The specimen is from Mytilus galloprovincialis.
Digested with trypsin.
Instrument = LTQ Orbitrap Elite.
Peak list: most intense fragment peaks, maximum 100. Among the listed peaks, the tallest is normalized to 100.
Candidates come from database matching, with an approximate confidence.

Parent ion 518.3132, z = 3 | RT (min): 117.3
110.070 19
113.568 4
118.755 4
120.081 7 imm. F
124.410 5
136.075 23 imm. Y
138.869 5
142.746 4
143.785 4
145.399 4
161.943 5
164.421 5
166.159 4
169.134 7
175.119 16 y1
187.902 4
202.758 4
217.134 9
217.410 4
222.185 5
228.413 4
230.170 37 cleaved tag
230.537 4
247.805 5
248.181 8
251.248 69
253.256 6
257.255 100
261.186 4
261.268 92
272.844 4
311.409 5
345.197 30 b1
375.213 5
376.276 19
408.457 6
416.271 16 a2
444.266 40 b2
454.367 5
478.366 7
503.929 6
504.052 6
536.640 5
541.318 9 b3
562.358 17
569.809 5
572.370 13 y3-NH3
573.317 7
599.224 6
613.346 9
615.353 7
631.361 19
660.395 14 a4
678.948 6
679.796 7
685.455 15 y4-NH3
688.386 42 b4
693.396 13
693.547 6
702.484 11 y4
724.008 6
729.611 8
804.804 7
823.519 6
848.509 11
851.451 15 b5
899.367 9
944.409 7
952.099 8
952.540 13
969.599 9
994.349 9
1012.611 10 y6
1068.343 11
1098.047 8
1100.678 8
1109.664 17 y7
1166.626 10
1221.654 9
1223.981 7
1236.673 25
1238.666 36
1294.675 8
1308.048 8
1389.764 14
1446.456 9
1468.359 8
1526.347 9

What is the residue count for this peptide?
It has 9 residues.

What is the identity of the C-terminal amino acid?
Arginine (R).

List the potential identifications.
[+229.1629]-DVPFYLGK[+229.1629]R, probability 99%

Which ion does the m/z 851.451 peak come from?
That's b5 at m/z 851.451, in other words the first 5 residues (DVPFY), charge 1+.

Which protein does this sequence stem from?
Large ribosomal subunit protein eL33 (MGAL_10B075712, A0A8B6D618), residues 48 to 56.

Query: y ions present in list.
y1, y4, y6 and y7.